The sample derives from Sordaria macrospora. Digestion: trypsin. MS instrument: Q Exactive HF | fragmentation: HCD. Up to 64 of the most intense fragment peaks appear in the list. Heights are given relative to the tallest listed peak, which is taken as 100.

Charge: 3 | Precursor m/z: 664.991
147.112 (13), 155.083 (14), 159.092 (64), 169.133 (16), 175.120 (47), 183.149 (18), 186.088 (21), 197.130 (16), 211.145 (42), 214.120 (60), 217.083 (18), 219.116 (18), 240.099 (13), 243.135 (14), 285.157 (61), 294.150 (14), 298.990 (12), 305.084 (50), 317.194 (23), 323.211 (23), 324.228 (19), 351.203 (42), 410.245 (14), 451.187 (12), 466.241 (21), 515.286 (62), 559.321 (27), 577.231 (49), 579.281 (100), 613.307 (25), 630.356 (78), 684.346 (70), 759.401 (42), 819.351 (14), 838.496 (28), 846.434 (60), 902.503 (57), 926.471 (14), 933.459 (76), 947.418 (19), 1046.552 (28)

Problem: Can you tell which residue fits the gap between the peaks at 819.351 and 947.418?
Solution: Peak-to-peak difference 128.067; matches glutamine (Q), residue mass 128.059.

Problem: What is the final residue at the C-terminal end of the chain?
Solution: Arginine (R)

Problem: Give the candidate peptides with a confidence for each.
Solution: M(ox)VSNELEQLSSEALEAAR
Est. probability: 0.99

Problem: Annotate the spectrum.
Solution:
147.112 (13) [?], 155.083 (14) [?], 159.092 (64) [?], 169.133 (16) [?], 175.120 (47) [y1], 183.149 (18) [?], 186.088 (21) [?], 197.130 (16) [?], 211.145 (42) [?], 214.120 (60) [?], 217.083 (18) [?], 219.116 (18) [a2], 240.099 (13) [?], 243.135 (14) [?], 285.157 (61) [?], 294.150 (14) [?], 298.990 (12) [?], 305.084 (50) [?], 317.194 (23) [y3], 323.211 (23) [?], 324.228 (19) [?], 351.203 (42) [?], 410.245 (14) [?], 451.187 (12) [?], 466.241 (21) [?], 515.286 (62) [?], 559.321 (27) [y5], 577.231 (49) [b5], 579.281 (100) [?], 613.307 (25) [?], 630.356 (78) [y6], 684.346 (70) [?], 759.401 (42) [y7], 819.351 (14) [b7], 838.496 (28) [?], 846.434 (60) [y8], 902.503 (57) [?], 926.471 (14) [?], 933.459 (76) [y9], 947.418 (19) [b8], 1046.552 (28) [y10]

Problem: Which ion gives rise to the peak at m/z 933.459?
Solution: m/z 933.459 = y9; the last 9 residues (SSEALEAAR), charge 1+.

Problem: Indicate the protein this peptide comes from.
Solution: Uncharacterized protein (SMACR_05514, A0A8S8ZXK1), residues 52 to 69.

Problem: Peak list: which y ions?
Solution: y1, y3, y5, y6, y7, y8, y9 and y10.

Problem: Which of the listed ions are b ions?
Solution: b5, b7 and b8.